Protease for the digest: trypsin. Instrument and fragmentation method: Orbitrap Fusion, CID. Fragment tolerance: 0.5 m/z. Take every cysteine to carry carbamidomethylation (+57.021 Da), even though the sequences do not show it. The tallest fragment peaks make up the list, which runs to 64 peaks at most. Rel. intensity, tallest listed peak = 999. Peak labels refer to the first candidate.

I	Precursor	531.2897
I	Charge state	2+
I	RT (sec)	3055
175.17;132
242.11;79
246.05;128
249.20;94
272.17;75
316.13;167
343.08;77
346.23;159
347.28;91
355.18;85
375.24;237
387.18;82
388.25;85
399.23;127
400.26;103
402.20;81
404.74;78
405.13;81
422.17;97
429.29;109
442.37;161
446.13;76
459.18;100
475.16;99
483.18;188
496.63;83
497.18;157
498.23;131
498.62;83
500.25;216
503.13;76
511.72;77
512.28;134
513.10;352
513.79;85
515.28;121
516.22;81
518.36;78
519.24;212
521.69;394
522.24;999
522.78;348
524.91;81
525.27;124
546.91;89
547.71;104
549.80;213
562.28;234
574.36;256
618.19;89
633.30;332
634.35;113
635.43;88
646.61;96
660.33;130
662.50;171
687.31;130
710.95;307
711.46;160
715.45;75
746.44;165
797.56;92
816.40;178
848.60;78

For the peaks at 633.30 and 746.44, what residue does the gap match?
Delta = 113.14; match: leucine or isoleucine (L/I) (residue mass 113.08).

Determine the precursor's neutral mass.
The calculation (m/z − 1.00728) × 2 returns 1060.565 Da.

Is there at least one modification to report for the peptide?
Nope.

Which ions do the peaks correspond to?
- y1, 175.17
- y2, 246.05
- y4, 475.16
- y5, 562.28
- y6, 633.30
- y7, 746.44
- b3, 316.13
- b4, 429.29
- b5, 500.25
- b7, 715.45
- b8, 816.40
- precursor-H2O(2+), 522.24
- y6 iso1, 634.35

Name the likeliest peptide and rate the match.
1) MALLASQTAR [high, 99%]